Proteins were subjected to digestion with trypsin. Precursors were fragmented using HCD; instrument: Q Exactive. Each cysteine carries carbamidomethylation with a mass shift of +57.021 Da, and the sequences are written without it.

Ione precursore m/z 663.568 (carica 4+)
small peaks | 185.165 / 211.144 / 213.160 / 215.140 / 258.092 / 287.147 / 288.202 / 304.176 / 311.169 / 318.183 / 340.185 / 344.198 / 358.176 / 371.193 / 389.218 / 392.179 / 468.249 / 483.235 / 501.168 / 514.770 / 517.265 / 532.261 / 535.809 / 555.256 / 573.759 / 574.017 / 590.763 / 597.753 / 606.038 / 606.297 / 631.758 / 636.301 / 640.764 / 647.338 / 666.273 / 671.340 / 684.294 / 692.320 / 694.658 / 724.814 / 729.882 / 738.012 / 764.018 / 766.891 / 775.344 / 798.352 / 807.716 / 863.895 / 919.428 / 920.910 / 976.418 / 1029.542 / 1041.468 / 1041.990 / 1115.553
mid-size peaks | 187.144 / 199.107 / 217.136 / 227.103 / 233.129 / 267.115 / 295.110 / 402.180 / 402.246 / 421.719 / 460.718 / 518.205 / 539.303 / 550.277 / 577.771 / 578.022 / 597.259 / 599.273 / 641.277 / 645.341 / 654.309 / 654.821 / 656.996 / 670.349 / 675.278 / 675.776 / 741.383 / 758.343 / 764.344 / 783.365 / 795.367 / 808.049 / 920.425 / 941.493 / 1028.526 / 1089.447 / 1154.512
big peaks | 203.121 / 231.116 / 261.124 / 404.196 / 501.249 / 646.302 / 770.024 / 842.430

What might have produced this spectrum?
VMLPEIQNHAECNSSVTAMHNLR - very high

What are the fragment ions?
203.121 a2; 231.116 b2; 288.202 y2; 340.185 int. LPE; 344.198 b3; 371.193 y6^2; 402.246 y3; 421.719 y7^2; 514.770 y9^2; 539.303 y4; 577.771 y20^4; 578.022 y20^4 M+1; 606.038 y21^4; 606.297 y11-18^2; 670.349 y5; 694.658 y18^3; 741.383 y6; 770.024 y20^3; 795.367 y14^2; 807.716 y21^3; 808.049 y21^3 M+1; 842.430 y7; 863.895 y15^2; 920.910 y16^2; 941.493 y8; 976.418 y17-17^2; 1028.526 y9; 1041.468 y18^2; 1115.553 y10; 1154.512 y20^2